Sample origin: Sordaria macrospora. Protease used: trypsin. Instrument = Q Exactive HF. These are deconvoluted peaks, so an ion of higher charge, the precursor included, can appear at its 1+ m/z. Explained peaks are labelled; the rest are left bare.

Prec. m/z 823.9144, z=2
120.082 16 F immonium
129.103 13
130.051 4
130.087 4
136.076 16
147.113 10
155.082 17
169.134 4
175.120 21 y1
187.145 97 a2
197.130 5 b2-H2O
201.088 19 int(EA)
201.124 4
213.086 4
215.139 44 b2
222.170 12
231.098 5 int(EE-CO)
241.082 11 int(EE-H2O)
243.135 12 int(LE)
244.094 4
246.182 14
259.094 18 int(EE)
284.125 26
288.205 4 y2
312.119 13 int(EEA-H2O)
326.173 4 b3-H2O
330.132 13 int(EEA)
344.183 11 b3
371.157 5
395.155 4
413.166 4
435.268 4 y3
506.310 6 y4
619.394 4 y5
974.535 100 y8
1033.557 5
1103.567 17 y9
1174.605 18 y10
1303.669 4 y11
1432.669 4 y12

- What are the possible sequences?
  TLEEAEPEEIAFIR
Estimated probability: 0.99

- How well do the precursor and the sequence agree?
  The error is -3.4 ppm, given a calculated m/z of 823.9172.